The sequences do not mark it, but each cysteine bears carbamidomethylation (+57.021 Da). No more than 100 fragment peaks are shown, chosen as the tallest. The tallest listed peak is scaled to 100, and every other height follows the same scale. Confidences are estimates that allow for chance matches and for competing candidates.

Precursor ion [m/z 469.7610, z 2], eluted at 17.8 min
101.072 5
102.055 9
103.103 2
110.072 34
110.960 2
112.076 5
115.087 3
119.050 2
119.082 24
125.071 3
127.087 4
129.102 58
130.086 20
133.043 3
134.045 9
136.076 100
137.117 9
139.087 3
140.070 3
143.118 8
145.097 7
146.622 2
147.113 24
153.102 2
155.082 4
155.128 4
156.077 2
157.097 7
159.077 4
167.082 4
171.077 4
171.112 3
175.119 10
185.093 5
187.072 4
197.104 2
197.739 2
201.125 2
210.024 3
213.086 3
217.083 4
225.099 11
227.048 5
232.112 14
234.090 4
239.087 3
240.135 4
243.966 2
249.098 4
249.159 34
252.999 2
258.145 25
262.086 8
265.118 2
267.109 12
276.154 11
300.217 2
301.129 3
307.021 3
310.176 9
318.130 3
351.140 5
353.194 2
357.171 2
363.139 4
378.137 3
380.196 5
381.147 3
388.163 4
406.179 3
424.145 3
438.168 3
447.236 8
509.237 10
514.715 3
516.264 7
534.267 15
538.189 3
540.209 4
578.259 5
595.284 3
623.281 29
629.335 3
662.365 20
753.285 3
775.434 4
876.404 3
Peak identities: 147.11 y1, 310.18 y2, 447.24 y3, 534.27 y4, 662.37 y5, 629.34 b5, 129.10 y1-H2O, 130.09 y1-NH3, 249.16 a2, 353.19 internal KSH, 388.16 internal SHY, 110.07 H immonium, 136.08 Y immonium
Rank 1: YIKSHYK
Probability: 99%
Mods: none
Precursor mass error: +5.6 ppm
Share of listed intensity explained: 46%
Bond coverage: 5 of 6
Protein's organism: Homo sapiens

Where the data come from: Sample: Homo sapiens. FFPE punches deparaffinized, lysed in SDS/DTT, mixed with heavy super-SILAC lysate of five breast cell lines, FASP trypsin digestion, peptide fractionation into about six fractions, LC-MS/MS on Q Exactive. Conditions of this sample: material: breast tumour tissue (FFPE) spiked with super-SILAC mix. The enzyme used for digestion was trypsin. The technique used to fragment the peptides was HCD.